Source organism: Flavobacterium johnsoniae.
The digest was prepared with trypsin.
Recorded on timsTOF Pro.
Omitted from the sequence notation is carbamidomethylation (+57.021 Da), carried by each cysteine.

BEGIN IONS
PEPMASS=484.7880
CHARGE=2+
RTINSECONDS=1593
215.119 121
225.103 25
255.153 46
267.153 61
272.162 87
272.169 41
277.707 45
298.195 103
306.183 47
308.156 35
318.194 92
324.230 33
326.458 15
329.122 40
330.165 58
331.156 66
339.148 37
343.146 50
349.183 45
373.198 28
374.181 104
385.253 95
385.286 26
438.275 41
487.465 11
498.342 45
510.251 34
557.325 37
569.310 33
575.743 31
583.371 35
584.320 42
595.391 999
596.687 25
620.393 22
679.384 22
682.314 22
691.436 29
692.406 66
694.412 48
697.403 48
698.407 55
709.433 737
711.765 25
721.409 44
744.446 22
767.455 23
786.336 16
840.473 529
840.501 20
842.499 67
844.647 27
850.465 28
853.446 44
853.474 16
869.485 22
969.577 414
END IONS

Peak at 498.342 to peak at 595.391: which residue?
Gap of 97.049 observed, consistent with residue mass 97.053 for proline (P).

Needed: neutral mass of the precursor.
967.561 Da [(m/z − 1.00728) × 2].

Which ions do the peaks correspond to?
- 272.169: y2+
- 385.253: y3+
- 498.342: y4+
- 595.391: y5+
- 298.195: y5++
- 709.433: y6+
- 840.473: y7+
- 374.181: b3+
- 584.320: b5+
- 697.403: b6+
- 692.406: y6-NH3+
- 679.384: b6-H2O+

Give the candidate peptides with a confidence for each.
KMNPIIPR
Assignment confidence: confident

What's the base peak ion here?
The peak at m/z 595.391 belongs to y5+, i.e. the last 5 residues (PIIPR), charge 1+.

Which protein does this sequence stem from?
Membrane fusion protein, multidrug efflux system (SAMN05444388_102477, A0A1M5JDU9), residues 46 to 53 (shared; other genes: 1).

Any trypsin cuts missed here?
Number missed: 1, directly after K1.